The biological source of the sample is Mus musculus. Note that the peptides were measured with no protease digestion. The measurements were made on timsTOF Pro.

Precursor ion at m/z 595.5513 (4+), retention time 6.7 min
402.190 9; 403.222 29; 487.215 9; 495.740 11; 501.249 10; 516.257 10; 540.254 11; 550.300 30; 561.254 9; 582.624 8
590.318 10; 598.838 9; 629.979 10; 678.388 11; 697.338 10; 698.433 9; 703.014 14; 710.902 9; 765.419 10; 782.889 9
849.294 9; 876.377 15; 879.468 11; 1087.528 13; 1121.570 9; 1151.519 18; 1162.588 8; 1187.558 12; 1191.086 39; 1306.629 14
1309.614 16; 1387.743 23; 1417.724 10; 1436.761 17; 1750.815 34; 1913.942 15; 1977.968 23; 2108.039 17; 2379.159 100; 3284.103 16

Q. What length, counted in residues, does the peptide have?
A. A total of 21 residues.

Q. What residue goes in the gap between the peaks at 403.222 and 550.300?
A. With a residue mass of 147.068, phenylalanine (F) matches the gap of 147.078.

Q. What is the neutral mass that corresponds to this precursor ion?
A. The calculation (m/z − 1.00728) × 4 returns 2378.176 Da.

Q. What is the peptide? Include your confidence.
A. SGKEVKGEEKGENQNSKFEVR, probability 0.99

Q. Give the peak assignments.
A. 403.222: y3; 550.300: y4; 678.388: y5; 765.419: y6; 879.468: y7; 1121.570: y9; 782.889: y13++; 1750.815: y15; 1977.968: y17; 703.014: y18+++; 402.190: b4; 1417.724: y12-H2O; 2379.159: p